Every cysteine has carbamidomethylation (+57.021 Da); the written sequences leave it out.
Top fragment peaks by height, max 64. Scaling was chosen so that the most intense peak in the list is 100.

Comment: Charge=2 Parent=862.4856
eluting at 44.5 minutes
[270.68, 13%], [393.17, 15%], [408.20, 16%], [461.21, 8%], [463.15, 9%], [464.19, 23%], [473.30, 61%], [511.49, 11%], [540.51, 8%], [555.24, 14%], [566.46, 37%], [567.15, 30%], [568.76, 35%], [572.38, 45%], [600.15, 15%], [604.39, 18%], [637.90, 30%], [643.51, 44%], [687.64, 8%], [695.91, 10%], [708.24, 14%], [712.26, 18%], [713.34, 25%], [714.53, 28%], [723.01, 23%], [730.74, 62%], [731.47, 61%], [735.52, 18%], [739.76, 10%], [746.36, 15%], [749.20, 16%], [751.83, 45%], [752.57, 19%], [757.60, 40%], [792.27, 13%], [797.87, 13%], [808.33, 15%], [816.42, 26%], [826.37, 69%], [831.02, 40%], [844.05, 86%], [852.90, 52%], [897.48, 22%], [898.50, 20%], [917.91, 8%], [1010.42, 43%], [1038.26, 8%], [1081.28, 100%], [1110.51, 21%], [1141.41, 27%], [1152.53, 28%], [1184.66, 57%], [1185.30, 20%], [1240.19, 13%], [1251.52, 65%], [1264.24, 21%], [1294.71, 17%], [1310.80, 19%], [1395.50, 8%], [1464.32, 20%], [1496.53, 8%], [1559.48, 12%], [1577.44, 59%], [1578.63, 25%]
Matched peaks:
y4: 473.30
y5 +V: 572.38
y6 +A: 643.51
y7 +A: 714.53
y12: 1141.41
y15 2+ +TAT: 708.24
y16 2+ +V: 757.60
b9: 826.37
b10 +A: 897.48
b11 +I: 1010.42
b12 +A: 1081.28
b13 +A: 1152.53
b14 +V: 1251.52
y16-NH3: 1496.53
b4-H2O: 393.17
b5-H2O: 464.19
b9-H2O: 808.33
a6 or y5-NH3: 555.24
Candidates:
  (pyro)-QVVTATADGAIAAVNVIK | high
Chemical formula: C76H130N20O25 | Calculated monoisotopic mass: 1722.9516 Da | Precursor error: +2.9 ppm | Matched intensity: 37% | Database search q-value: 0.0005 | Protein: Thioredoxin reductase (trxB, A0ABY6HH66) | Protein's organism: Acetobacterium wieringae | Stretches of unproven order: Q1-V2, T4-T6, A7-G9, N15-K18

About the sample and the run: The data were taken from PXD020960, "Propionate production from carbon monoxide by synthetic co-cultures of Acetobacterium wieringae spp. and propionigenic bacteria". Species in the dataset: Acetobacterium wieringae and Anaerotignum neopropionicum DSM 3847. Recorded for this sample: strain: Acetobacterium wieringae strain JM + Anaerotignum neopropionicum DSM 3847; material: cell pellet; treatment: carbon monoxide with 20 mM acetate; medium: basal medium with 1 mM formate, 0.1 g/L yeast extract, 20 mM acetate, CO/N2/CO2 (50:30:20) headspace; time: day 15; extract: SDS lysate, in-gel trypsin digest; fraction: gel slice 3. Proteins were subjected to digestion with trypsin. How were the spectra acquired? On LTQ Orbitrap, using CID. Expect fragment mass errors of up to 0.5 m/z.